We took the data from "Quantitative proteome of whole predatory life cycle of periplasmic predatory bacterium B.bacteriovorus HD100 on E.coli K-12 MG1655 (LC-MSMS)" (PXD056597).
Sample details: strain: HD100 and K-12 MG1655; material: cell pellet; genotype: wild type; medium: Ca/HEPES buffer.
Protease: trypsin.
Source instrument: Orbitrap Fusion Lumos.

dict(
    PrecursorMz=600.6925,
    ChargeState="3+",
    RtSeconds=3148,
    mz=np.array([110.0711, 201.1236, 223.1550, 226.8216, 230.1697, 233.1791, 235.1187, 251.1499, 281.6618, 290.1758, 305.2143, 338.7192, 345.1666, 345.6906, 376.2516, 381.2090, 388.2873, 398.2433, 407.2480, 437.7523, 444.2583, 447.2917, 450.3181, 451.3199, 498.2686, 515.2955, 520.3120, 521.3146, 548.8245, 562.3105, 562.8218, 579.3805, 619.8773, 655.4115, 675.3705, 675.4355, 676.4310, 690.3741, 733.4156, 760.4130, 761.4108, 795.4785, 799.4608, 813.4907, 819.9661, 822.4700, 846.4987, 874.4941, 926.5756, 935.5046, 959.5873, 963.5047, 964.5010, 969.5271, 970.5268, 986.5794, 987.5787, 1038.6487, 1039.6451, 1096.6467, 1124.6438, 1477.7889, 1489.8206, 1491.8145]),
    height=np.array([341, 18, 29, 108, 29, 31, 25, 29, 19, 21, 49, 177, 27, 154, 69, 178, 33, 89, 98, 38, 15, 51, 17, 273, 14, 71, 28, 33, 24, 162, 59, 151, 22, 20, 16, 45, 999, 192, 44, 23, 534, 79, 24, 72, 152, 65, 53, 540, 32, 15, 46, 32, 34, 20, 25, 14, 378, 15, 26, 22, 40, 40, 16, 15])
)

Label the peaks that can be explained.
- y1 +K(+304.21), 451.32
- y2 +Q, 579.38
- y3 +P, 676.43
- y3²⁺, 338.72
- y4 +H, 813.49
- y4²⁺, 407.25
- y5 +L, 926.58
- y8²⁺ +QAL, 619.88
- b1 +(+304.21)-A, 376.25
- b2 +A, 447.29
- b3 +D, 562.31
- b4 +Q, 690.37
- b5 +A, 761.41
- b6 +L, 874.49
- b7 +L, 987.58
- b8 +H, 1124.64
- b8²⁺, 562.82
- y4-H2O, 795.48
- a5, 733.42
- a6, 846.50
- a7, 959.59
- a8, 1096.65
- LH-CO internal, 223.16
- HP internal, 235.12
- LH internal, 251.15
- H immonium, 110.07
- cleaved tag, 305.21

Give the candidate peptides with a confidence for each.
#1 (+304.21)-AADQALLHPQK(+304.21), 99%

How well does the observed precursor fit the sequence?
Theoretical m/z = 600.6923, thus error = +0.3 ppm.

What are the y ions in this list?
y1, y2, y3, y4, y5 and y8.